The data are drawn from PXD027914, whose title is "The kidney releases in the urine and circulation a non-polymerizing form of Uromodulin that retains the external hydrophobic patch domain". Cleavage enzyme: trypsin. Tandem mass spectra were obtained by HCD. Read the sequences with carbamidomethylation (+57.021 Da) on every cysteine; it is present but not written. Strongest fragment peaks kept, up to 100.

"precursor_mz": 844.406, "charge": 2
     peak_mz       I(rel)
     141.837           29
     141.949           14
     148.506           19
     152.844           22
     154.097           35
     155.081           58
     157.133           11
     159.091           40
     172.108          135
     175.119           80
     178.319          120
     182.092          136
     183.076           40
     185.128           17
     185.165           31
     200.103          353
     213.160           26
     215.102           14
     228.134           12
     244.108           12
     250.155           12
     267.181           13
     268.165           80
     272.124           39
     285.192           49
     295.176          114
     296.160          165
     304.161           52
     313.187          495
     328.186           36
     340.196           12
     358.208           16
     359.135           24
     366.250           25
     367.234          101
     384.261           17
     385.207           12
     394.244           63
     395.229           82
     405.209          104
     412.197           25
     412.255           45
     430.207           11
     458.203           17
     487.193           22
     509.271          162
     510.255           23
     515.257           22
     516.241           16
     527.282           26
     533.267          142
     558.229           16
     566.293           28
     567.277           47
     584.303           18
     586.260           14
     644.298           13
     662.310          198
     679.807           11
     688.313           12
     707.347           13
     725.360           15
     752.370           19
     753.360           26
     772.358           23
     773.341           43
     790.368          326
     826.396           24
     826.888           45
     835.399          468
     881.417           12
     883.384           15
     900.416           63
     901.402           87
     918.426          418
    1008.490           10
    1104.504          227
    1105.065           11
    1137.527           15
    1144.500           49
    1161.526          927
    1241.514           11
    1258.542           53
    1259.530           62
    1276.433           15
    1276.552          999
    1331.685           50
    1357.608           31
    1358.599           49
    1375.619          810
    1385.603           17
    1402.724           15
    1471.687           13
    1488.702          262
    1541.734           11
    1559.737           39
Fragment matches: [(175.119, "y1 +R"), (304.161, "y2 +E"), (405.209, "y3 +T"), (533.267, "y4 +Q"), (662.310, "y5 +E"), (790.368, "y6 +Q"), (918.426, "y7 +Q"), (1104.504, "y8 +W"), (1161.526, "y9 +G"), (1276.552, "y10 +D"), (1375.619, "y11 +V"), (688.313, "y11^2"), (1488.702, "y12 +I"), (1559.737, "y13 +A"), (200.103, "b2 +QA"), (313.187, "b3 +I"), (412.255, "b4 +V"), (527.282, "b5 +D"), (584.303, "b6 +G"), (515.257, "y4-18"), (516.241, "y4-17"), (644.298, "y5-18"), (772.358, "y6-18"), (773.341, "y6-17"), (900.416, "y7-18"), (901.402, "y7-17"), (1144.500, "y9-17"), (1258.542, "y10-18"), (1259.530, "y10-17"), (1357.608, "y11-18"), (1358.599, "y11-17"), (679.807, "y11-17^2"), (1471.687, "y12-17"), (1541.734, "y13-18"), (182.092, "b2-18"), (183.076, "b2-17"), (295.176, "b3-18"), (296.160, "b3-17"), (394.244, "b4-18"), (395.229, "b4-17"), (509.271, "b5-18"), (510.255, "b5-17"), (566.293, "b6-18"), (567.277, "b6-17"), (752.370, "b7-18"), (753.360, "b7-17"), (881.417, "b8-17"), (1008.490, "b9-18"), (1137.527, "b10-18"), (172.108, "a2"), (285.192, "a3"), (384.261, "a4"), (835.399, "prec-18^2"), (157.133, "internal AI-28"), (185.128, "internal AI"), (185.165, "internal IV-28"), (213.160, "internal IV"), (215.102, "internal VD"), (244.108, "internal GW"), (272.124, "internal VDG"), (328.186, "internal IVD"), (359.135, "internal DGW"), (385.207, "internal IVDG"), (458.203, "internal VDGW"), (487.193, "internal DGWQ"), (159.091, "immonium W")]
Leading candidate: QAIVDGWQQEQTER
Estimated probability: 99%
Modified residues: none
Chemical formula: C71H110N22O26
Monoisotopic mass: 1686.7962 Da
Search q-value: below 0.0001
Measured neutral mass: 1686.797 Da